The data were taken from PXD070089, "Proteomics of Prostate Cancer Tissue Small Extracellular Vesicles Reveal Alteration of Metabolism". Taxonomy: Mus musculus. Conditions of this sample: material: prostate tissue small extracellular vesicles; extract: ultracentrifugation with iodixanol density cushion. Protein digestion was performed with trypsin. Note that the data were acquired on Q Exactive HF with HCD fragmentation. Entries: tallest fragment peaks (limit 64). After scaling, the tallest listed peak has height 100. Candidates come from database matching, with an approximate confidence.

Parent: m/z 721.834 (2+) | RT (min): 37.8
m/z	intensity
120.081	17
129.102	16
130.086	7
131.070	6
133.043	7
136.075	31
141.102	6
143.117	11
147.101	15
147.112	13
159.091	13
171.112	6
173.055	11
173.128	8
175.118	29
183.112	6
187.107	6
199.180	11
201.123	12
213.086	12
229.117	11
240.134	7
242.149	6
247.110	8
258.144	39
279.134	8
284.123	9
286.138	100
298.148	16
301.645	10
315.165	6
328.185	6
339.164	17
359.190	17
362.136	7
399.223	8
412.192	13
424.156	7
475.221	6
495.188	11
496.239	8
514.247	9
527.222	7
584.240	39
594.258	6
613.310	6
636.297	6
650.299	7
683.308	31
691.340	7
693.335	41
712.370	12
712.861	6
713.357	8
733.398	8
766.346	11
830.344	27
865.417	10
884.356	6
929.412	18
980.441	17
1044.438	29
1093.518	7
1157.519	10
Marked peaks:
y3 +HAA	298.148
y4 +N	412.192
y5 +D	527.222
y6 +G	584.240
y7 +V	683.308
y8 +M(+15.99)	830.344
y9 +V	929.412
y10 +D	1044.438
y11 +L	1157.519
b2 +DG	173.055
b3 +L	286.138
b4 +L	399.223
b5 +D	514.247
b6 +V	613.310
y8-64	766.346
y9-64	865.417
y10-64	980.441
y11-64	1093.518
b5-18	496.239
a3	258.144
GL-28 internal	143.117
GL internal	171.112
LD-28 internal	201.123
LD internal	229.117
VM(+15.99) internal	247.110
LDV internal	328.185
DVM(+15.99) internal	362.136
GDNH internal	424.156
LDVM(+15.99) internal	475.221
Peptide call: DGLLDVM(+15.99)VGDNHAA 0.99
Mods: oxidation on M7 | Intensity explained: 55% | Bonds covered: 10 of 13 | Source protein: Mucin-2 (Fcgbpl1, E9PVG8) | Organism: Mus musculus